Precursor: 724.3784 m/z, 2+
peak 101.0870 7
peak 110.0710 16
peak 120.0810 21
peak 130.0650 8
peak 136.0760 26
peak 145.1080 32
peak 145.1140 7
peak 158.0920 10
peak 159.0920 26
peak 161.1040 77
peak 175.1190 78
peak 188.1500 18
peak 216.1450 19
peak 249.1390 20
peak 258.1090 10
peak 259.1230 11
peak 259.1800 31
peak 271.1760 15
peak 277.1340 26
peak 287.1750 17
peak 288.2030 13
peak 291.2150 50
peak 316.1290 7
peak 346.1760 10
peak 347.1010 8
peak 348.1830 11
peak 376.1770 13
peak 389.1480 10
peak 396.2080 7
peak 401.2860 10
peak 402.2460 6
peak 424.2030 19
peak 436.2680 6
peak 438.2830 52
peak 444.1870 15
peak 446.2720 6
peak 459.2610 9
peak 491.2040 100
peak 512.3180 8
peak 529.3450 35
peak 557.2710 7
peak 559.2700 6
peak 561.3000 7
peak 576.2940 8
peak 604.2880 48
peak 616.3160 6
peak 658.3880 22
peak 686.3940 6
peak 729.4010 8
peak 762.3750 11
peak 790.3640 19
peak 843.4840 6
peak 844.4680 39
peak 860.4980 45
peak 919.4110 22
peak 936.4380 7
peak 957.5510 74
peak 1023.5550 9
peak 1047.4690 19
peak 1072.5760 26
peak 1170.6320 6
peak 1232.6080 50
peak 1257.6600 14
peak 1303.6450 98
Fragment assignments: 175.1190: y1 | 288.2030: y2 | 401.2860: y3 | 529.3450: y4 | 658.3880: y5 | 844.4680: y6 | 957.5510: y7 | 1072.5760: y8 | 1232.6080: y9 | 216.1450: b1 | 376.1770: b2 | 491.2040: b3 | 604.2880: b4 | 790.3640: b5 | 919.4110: b6 | 1047.4690: b7 | 158.0920: y1-NH3 | 271.1760: y2-NH3 | 512.3180: y4-NH3 | 188.1500: a1 | 348.1830: a2 | 576.2940: a4 | 762.3750: a5 | 258.1090: internal EQ | 316.1290: internal WE | 389.1480: internal C(cam)DL | 444.1870: internal WEQ | 557.2710: internal LWEQ | 159.0920: imm W | 145.1080: tag ion
Potential peptides:
1. (itraq4)-AC(cam)DLWEQILR (very strong)
Molecular formula: C61[13C]3H102N17[15N]O18S
Calculated mass: 1446.7411 Da
Error: +0.8 ppm
Share of listed intensity explained: 54%
Protein: Tetratricopeptide repeat protein 38 (Ttc38, A3KMP2)
Residues: 123-132
Organism: Mus musculus
Neutral mass: 1446.742 Da

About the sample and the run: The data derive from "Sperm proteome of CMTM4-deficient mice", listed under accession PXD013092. The sample comes from Mus musculus. Recorded for this sample: material: sperm; itraq mix: Cmtm4 knockout and wild type. Peptides were generated by digestion with trypsin. The data come from Q Exactive.